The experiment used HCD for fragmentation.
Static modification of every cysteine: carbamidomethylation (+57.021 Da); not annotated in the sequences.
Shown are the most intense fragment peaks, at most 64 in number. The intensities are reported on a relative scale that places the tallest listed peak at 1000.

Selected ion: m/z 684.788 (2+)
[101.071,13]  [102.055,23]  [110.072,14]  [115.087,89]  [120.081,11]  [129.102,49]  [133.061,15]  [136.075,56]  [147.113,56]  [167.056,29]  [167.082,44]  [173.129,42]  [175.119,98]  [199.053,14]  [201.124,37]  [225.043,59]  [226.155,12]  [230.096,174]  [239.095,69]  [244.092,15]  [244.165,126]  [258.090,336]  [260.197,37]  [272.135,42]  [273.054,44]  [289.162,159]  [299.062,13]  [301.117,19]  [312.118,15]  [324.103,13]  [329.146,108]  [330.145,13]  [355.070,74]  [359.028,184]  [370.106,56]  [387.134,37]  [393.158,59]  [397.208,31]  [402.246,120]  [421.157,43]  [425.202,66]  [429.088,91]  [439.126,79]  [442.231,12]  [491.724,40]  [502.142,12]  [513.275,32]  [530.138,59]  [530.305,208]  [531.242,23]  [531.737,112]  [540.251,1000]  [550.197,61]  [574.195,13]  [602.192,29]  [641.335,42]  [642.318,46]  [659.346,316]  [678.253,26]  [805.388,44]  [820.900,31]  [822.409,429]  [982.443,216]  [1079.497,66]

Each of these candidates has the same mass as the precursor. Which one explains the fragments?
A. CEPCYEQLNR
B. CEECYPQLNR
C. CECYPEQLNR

A, CEPCYEQLNR.

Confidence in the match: 0.99
What each peak is: 101.071 (Q immonium), 102.055 (E immonium), 136.075 (Y immonium), 175.119 (y1), 230.096 (int(PC-CO)), 258.090 (int(PC)), 272.135 (y2-NH3), 289.162 (y2), 324.103 (int(CY)), 387.134 (b3), 402.246 (y3), 421.157 (int(PCY)), 491.724 (y7²⁺), 513.275 (y4-NH3), 530.305 (y4), 531.242 (y8-H2O²⁺), 531.737 (y8-NH3²⁺), 540.251 (y8²⁺), 550.197 (int(EPCY)), 641.335 (y5-H2O), 642.318 (y5-NH3), 659.346 (y5), 678.253 (int(PCYEQ)), 805.388 (y6-NH3), 822.409 (y6), 982.443 (y7), 1079.497 (y8)